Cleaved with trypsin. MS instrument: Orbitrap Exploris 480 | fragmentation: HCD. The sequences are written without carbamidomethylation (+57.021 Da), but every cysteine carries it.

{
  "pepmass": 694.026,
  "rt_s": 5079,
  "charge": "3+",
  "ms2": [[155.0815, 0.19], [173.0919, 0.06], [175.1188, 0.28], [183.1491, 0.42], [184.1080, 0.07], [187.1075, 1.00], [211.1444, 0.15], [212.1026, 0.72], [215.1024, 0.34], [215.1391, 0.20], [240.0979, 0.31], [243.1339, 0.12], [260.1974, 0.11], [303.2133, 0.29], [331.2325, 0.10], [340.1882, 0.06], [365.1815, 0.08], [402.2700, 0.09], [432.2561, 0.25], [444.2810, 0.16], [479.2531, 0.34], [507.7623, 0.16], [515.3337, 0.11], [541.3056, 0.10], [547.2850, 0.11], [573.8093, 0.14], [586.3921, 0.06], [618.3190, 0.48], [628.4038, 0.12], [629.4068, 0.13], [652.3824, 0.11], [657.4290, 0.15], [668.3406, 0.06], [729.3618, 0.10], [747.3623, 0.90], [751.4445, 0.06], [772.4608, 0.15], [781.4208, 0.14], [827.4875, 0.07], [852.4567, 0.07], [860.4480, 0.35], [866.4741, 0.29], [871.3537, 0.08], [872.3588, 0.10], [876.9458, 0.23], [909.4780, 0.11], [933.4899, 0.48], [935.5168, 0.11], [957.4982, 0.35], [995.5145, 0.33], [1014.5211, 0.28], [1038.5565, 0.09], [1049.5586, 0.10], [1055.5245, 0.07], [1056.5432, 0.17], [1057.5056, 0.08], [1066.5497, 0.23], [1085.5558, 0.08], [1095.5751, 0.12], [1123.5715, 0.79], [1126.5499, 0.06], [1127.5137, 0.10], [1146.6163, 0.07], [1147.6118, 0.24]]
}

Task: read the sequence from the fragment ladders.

Precursor record: m/z 694.026 | charge 3+ | neutral mass 2079.056 Da.

y series, read from the C-terminus, beginning at water plus a proton (19.018):
y1 175.1188: +156.1010 = R
y2 303.2133: +128.0945 = K
y3 432.2561: +129.0428 = E
y4 547.2850: +115.0289 = D
y5 618.3190: +71.0340 = A
y6 747.3623: +129.0433 = E
y7 860.4480: +113.0857 = L/I
y8 957.4982: +97.0502 = P
y9 1014.5211: +57.0229 = G
y10 1085.5558: +71.0347 = A
Taking the last y ion from MH+ leaves 994.51 = unidentified residues

With a proton (1.007) as the starting point, the b ladder from the N-terminus reads:
b2 215.1024: +214.0951 = a gap that fits D + V (order open)
b ion 541.3056: +326.2032 = unidentified residues
b ion 751.4445: +210.1389 = a gap that fits L/I + P (order open)
b ion 866.4741: +115.0296 = D
b ion 995.5145: +129.0404 = E
b ion 1066.5497: +71.0352 = A
b ion 1123.5715: +57.0218 = G

These steps get as far as [gap 214.0951][gap 326.2032][gap 210.1389]DEAGPLEADEKR, leaving the gaps open. L stands for leucine or isoleucine, which have the same mass.

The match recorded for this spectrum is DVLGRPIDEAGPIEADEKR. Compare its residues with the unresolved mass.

- DV: calculated 214.095, observed 214.0951
- LGR: calculated 326.207, observed 326.2032
- PI: calculated 210.137, observed 210.1389
Whole peptide: calculated 2079.060 Da, measured 2079.056.

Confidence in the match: 0.99
Peaks accounted for:
155.0815 internal GP
175.1188 y_1
183.1491 internal PI-CO
187.1075 a_2
211.1444 internal PI
215.1024 b_2
215.1391 internal IE-CO
243.1339 internal IE
303.2133 y_2
340.1882 internal PIE
365.1815 y_6-H2O²⁺
432.2561 y_3
479.2531 y_8²⁺
507.7623 y_9²⁺
541.3056 b_5
547.2850 y_4
618.3190 y_5
747.3623 y_6
751.4445 b_7
860.4480 y_7
866.4741 b_8
876.9458 y_16²⁺
933.4899 y_17²⁺
957.4982 y_8
995.5145 b_9
1014.5211 y_9
1038.5565 a_10
1066.5497 b_10
1085.5558 y_10
1095.5751 a_11
1123.5715 b_11